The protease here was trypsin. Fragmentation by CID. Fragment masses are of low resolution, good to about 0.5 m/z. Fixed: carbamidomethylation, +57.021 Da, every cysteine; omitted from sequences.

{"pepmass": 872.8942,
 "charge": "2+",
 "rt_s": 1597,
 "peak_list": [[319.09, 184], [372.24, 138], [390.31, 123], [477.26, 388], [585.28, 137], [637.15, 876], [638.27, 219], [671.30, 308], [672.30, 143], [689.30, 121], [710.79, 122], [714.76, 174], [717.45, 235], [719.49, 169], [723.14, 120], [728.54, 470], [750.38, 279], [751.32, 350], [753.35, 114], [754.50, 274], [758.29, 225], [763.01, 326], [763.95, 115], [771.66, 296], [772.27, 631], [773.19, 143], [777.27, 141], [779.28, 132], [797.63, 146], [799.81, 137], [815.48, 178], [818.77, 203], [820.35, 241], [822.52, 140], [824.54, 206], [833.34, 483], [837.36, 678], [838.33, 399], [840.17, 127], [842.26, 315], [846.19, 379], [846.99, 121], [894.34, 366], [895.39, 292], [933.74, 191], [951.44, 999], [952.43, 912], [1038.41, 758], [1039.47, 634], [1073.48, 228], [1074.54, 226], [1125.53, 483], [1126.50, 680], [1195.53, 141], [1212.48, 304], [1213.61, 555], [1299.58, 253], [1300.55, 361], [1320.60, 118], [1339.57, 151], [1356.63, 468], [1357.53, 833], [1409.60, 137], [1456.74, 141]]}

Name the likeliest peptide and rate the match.
TTSVGSSSSGGSLCSASGR
Certainty: 0.99

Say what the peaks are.
y3 = 319.09, y4 = 390.31, y5 = 477.26, y6 = 637.15, y7 = 750.38, y8 = 837.36, y9 = 894.34, y10 = 951.44, y11 = 1038.41, y12 = 1125.53, y13 = 1212.48, y14 = 1299.58, y15 = 1356.63, y16^2 = 728.54, y17^2 = 772.27, y18^2 = 822.52, y8-NH3 = 820.35, y15-NH3 = 1339.57, y16-H2O^2 = 719.49, b8-H2O = 689.30, b10-H2O = 833.34, y4-H2O or b4-NH3 = 372.24, y6 isotope = 638.27, y8 isotope = 838.33, y11 isotope = 1039.47

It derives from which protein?
Serine/threonine-protein kinase ULK2 (Ulk2, Q9QY01, Mus musculus), residues 749 to 767.

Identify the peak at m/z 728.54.
The ion observed at m/z 728.54 is y16^2. It represents the last 16 residues (VGSSSSGGSLCSASGR), charge 2+.

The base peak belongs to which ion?
For m/z 951.44, the assignment is y10: the last 10 residues (GGSLCSASGR), charge 1+.